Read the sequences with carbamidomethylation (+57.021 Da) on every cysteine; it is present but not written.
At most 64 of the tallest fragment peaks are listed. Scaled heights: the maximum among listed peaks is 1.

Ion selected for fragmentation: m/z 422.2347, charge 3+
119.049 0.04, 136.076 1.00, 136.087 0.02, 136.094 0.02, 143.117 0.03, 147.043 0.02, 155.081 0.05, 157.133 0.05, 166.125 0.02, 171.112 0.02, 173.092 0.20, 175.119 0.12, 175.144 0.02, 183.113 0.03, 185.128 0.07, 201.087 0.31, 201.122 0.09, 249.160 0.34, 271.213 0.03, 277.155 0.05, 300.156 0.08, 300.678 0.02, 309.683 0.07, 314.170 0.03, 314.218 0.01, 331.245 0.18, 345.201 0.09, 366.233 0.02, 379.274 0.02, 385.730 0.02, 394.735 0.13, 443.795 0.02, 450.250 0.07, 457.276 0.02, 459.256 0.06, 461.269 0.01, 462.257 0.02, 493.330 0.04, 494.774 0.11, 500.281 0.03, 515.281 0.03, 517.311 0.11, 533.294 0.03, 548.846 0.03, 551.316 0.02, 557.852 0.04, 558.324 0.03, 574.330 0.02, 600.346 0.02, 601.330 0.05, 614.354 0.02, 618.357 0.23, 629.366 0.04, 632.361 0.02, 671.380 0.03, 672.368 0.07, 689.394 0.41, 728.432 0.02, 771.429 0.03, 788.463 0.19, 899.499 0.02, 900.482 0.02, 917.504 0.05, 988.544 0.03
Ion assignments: {"136.076": "immonium Y", "143.117": "internal-VA-CO", "155.081": "internal-AT-H2O", "157.133": "internal-LA-CO", "166.125": "y2++", "171.112": "internal-VA", "173.092": "internal-AT", "175.119": "y1", "185.128": "internal-LA", "201.087": "internal-AE", "249.160": "a2", "277.155": "b2", "300.156": "internal-AEV", "300.678": "y5-H2O++", "309.683": "y5++", "314.170": "internal-LAE", "314.218": "y2-NH3", "331.245": "y2", "345.201": "y6++", "385.730": "y7-H2O++", "394.735": "y7++", "450.250": "y8-H2O++", "459.256": "y8++", "494.774": "y9++", "500.281": "y4-NH3", "517.311": "y4", "551.316": "y10++", "600.346": "y5-H2O", "601.330": "y5-NH3", "618.357": "y5", "671.380": "y6-H2O", "672.368": "y6-NH3", "689.394": "y6", "771.429": "y7-NH3", "788.463": "y7", "899.499": "y8-H2O", "900.482": "y8-NH3", "917.504": "y8", "988.544": "y9"}
Top hit: YLAEVATGEK(me2)R
Probability: 0.90
Lower-ranked matches: none in contention
Precursor error: -0.0 ppm | Matched intensity: 86% | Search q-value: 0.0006 | Protein match: 14-3-3 protein gamma (Ywhag, P61982) | Protein's organism: Mus musculus | Residues the ladder does not order: G8-E9

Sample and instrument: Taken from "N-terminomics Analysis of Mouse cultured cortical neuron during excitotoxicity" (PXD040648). Sample species: Mus musculus. The sample: strain: C57BL/6; material: primary cortical neurons (embryonic, 7 days in vitro); medium: neurobasal medium with B27; extract: N-terminal peptide enrichment (TAILS); fraction: fraction 1. Enzymatic digestion was performed using trypsin. Recorded with HCD fragmentation (instrument: LTQ Orbitrap).